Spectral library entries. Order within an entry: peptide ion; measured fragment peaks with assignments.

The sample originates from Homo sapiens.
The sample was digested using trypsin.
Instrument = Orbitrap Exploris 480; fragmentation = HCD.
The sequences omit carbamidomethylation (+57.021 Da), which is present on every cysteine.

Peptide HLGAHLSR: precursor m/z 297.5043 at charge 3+
101.071(0.10),
102.055(0.11),
104.053(0.06),
110.071(1.00) immonium H,
112.087(0.09) immonium R-NH3,
115.087(0.25),
116.017(0.07),
119.049(0.08),
120.081(0.79),
129.102(0.83),
130.086(0.51),
133.043(0.22),
136.076(0.49),
147.113(0.58),
156.077(0.06),
158.093(0.06) y1-NH3,
165.103(0.09),
175.072(0.06),
175.119(0.24) y1,
204.080(0.06),
209.140(0.08),
215.049(0.06),
225.099(0.09),
228.652(0.14),
232.075(0.06),
234.145(0.08),
237.135(0.16),
240.135(0.06),
245.655(0.06),
246.182(0.15),
248.115(0.06),
249.099(0.18),
251.151(0.09) b2,
256.651(0.07) y4^2+,
258.145(0.17),
262.152(0.13) y2,
263.085(0.12),
266.125(0.08),
276.156(0.08),
280.112(0.22),
281.052(0.49),
285.194(0.14),
291.514(0.12),
312.169(0.06) y6-NH3^2+,
322.187(0.09),
329.688(0.10),
365.695(0.17),
372.206(0.06),
375.236(0.13) y3,
379.210(0.07) b4,
383.241(0.15),
389.242(0.05),
393.225(0.10),
401.190(0.08),
409.703(0.07),
413.194(0.11),
436.165(0.06),
493.288(0.09),
494.271(0.17),
511.299(0.12),
551.294(0.13),
573.225(0.06),
633.363(0.06),
658.368(0.10)
Probability correct: 95%